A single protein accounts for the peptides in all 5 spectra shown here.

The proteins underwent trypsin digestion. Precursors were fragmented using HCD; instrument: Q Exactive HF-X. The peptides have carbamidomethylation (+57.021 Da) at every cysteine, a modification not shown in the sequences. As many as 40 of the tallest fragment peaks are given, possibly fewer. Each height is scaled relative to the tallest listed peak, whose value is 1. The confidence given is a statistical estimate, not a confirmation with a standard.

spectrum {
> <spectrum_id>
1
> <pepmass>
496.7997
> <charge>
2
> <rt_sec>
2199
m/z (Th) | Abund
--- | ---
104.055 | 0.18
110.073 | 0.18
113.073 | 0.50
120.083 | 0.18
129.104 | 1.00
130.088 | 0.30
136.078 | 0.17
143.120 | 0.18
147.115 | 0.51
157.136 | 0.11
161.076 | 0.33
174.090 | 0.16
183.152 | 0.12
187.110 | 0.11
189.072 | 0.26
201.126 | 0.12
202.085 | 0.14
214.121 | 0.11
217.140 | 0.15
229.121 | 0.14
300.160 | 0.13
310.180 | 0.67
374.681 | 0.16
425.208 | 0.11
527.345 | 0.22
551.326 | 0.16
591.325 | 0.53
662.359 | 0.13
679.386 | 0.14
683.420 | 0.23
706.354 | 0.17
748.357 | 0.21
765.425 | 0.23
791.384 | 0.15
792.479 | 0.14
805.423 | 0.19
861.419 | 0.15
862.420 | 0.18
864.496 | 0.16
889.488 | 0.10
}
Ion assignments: 147.115 -> y1, 310.180 -> y2, 425.208 -> y3, 765.425 -> y6, 864.496 -> y7, 683.420 -> b6, 129.104 -> y1-H2O, 130.088 -> y1-NH3, 136.078 -> immonium Y
Best candidate: KVNLIDYK [0.99]

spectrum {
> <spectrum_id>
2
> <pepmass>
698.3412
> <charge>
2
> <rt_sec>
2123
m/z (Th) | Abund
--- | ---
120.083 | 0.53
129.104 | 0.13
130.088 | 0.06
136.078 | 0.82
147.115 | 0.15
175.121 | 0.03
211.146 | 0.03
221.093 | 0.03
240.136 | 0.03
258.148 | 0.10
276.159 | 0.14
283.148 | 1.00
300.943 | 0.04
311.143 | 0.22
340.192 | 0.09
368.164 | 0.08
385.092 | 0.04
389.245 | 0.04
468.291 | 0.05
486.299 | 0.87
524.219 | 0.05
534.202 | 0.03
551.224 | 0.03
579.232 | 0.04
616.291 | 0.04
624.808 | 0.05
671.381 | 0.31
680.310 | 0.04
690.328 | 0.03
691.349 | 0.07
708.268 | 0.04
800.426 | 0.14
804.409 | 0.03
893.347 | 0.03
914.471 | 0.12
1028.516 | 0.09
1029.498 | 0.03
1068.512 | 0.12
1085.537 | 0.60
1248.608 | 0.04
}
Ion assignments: 147.115 -> y1, 276.159 -> y2, 389.245 -> y3, 486.299 -> y4, 671.381 -> y6, 800.426 -> y7, 914.471 -> y8, 1028.516 -> y9, 1085.537 -> y10, 1248.608 -> y11, 624.808 -> y11²⁺, 311.143 -> b2, 368.164 -> b3, 129.104 -> y1-H2O, 130.088 -> y1-NH3, 258.148 -> y2-H2O, 468.291 -> y4-H2O, 1068.512 -> y10-NH3, 616.291 -> y11-NH3²⁺, 579.232 -> b5-NH3, 708.268 -> b6-NH3, 893.347 -> b8-NH3, 283.148 -> a2, 211.146 -> internal PL, 221.093 -> internal YG, 340.192 -> internal PLE, 120.083 -> immonium F, 136.078 -> immonium Y
Best candidate: FYGNNEGQPLEK [0.99]

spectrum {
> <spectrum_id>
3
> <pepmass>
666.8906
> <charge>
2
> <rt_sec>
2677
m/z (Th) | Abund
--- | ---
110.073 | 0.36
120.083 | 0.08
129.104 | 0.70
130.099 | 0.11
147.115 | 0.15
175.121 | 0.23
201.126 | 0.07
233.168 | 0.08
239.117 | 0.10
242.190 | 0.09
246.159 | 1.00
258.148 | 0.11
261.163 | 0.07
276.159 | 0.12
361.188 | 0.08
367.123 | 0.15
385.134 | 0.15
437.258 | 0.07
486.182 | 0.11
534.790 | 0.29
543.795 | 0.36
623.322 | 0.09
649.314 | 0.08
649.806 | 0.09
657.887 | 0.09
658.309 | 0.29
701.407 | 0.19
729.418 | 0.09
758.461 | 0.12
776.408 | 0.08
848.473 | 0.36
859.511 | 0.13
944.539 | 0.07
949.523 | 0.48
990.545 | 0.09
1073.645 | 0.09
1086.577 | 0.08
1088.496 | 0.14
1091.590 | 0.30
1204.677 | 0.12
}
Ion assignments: 147.115 -> y1, 276.159 -> y2, 776.408 -> y6, 990.545 -> y8, 1091.590 -> y9, 1204.677 -> y10, 242.190 -> b2, 944.539 -> b8, 129.104 -> y1-H2O, 258.148 -> y2-H2O, 657.887 -> precursor-H2O²⁺
Best candidate: KLTTLNCLIEK [0.99]
Probable co-eluting peptide: CSHTFNLLDAR (2+), giving 175.121 -> y1, 246.159 -> y2, 361.188 -> y3, 385.134 -> b3, 486.182 -> b4, 701.407 -> y6, 848.473 -> y7, 949.523 -> y8, 1088.496 -> b9

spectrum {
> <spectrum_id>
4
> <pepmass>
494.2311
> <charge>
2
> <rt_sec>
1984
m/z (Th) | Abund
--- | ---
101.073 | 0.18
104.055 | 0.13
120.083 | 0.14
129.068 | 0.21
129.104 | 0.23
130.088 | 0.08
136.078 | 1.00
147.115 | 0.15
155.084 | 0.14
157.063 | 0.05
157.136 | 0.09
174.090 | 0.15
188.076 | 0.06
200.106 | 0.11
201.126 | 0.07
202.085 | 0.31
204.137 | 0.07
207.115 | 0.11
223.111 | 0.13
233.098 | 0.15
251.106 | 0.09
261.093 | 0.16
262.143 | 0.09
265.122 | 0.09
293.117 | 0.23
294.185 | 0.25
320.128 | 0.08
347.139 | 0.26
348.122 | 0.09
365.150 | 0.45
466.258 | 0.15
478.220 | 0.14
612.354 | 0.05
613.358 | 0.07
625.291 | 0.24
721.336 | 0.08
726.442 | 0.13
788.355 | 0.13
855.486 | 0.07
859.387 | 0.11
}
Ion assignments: 147.115 -> y1, 262.143 -> y2, 478.220 -> y4, 625.291 -> y5, 788.355 -> y6, 859.387 -> y7, 129.068 -> b2, 200.106 -> b3, 129.104 -> y1-H2O, 130.088 -> y1-NH3, 101.073 -> a2, 120.083 -> immonium F, 136.078 -> immonium Y
Best candidate: GAAYFSEDK [0.99]

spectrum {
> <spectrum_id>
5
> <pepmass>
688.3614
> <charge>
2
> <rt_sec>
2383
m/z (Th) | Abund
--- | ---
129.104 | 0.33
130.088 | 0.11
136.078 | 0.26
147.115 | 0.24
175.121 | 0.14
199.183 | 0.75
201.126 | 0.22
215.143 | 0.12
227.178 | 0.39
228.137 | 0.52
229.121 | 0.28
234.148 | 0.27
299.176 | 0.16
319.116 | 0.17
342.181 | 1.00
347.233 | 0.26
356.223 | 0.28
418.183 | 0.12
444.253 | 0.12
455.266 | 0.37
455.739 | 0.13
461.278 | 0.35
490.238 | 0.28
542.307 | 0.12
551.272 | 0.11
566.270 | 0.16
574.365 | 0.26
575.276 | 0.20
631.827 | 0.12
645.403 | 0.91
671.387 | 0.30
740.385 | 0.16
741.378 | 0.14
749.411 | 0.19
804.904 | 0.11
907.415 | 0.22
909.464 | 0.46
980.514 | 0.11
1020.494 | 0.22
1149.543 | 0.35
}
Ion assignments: 147.115 -> y1, 490.238 -> y4, 907.415 -> y7, 1020.494 -> y8, 1149.543 -> y9, 575.276 -> y9²⁺, 227.178 -> b2, 356.223 -> b3, 129.104 -> y1-H2O, 130.088 -> y1-NH3, 566.270 -> y9-H2O²⁺, 199.183 -> a2, 418.183 -> internal CEK
Best candidate: LIELCEKPMDK [0.99]

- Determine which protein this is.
  Acyl-CoA dehydratase activase-related protein (RAK27_08975, A0AAW9JT65, Carnobacterium maltaromaticum).

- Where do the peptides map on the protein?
  GAAYFSEDK (253-261), KLTTLNCLIEK (262-272), FYGNNEGQPLEK (347-358), KVNLIDYK (647-654), LIELCEKPMDK (1290-1300).

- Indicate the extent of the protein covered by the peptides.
  They account for 51 of the protein's 1426 residues (4%).